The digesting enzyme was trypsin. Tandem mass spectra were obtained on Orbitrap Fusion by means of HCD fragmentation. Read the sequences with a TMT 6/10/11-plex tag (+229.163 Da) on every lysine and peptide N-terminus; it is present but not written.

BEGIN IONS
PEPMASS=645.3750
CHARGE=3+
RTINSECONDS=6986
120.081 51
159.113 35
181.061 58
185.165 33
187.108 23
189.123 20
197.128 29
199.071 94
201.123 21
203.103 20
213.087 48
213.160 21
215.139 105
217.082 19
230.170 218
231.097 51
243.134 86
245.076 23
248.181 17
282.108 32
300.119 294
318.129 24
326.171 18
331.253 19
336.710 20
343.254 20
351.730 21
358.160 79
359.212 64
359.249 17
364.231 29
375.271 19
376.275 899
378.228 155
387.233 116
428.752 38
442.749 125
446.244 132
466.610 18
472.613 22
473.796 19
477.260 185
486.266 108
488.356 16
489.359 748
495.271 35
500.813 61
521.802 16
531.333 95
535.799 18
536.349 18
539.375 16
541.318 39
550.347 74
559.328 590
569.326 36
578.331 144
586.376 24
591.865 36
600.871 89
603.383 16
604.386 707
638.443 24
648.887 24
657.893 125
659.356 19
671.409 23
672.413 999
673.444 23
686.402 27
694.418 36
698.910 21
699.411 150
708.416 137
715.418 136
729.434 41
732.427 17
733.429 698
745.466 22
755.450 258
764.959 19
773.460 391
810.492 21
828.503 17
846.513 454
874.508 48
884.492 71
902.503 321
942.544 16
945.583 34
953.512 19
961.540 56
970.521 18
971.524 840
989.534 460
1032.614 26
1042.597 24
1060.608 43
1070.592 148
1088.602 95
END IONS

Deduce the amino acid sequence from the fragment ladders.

The neutral mass of the precursor (m/z 645.3750, 3+) is 1933.103 Da.

y fragments, read from the C-terminus, starting with one water and one proton (19.018):
y1 376.275: +357.257 = K(+229.16)
y2 489.359: +113.084 = L/I
y3 604.386: +115.027 = D
y4 733.429: +129.043 = E
y5 846.513: +113.084 = L/I
y6 945.583: +99.070 = V
y7 1032.614: +87.031 = S
Gap from the last y ion to MH+: 901.50 = an unassigned stretch

Start at 1.007 (a proton) and follow the b series from the N-terminus:
b1 359.212: +358.205 = E with the terminal +229.16
b2 446.244: +87.032 = S
b3 559.328: +113.084 = L/I
b4 672.413: +113.085 = L/I
b5 773.460: +101.047 = T
b6 902.503: +129.043 = E
b7 989.534: +87.031 = S
b8 1088.602: +99.068 = V

Matched peptide: ESLLTESVLEDIK. Calculated mass: 1933.103 Da. The steps do not tell L from I, so the letters chosen there are not shown by the ladders.

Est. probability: 0.99
What each peak is:
int(SV-CO) 159.113
int(VL-CO) 185.165
int(SV) 187.108
int(LT-H2O) 197.128
int(ES-H2O) 199.071
int(SL) 201.123
int(TE-CO) 203.103
int(TE-H2O) 213.087
int(VL) 213.160
int(LT) 215.139
int(ES) 217.082
whole tag 230.170
int(TE) 231.097
int(LE) 243.134
int(ED) 245.076
int(TES-H2O) 300.119
int(TES) 318.129
int(LED) 358.160
b1 359.212
y1-NH3 359.249
y1 376.275
b2 446.244
y2 489.359
a3 531.333
b3-H2O 541.318
b3 559.328
y3-H2O 586.376
y3 604.386
b4 672.413
y4-H2O 715.418
y4 733.429
a5 745.466
b5-H2O 755.450
b5 773.460
y5-H2O 828.503
y5 846.513
a6 874.508
b6-H2O 884.492
b6 902.503
y6 945.583
a7 961.540
b7-H2O 971.524
b7 989.534
y7 1032.614
a8 1060.608
b8-H2O 1070.592
b8 1088.602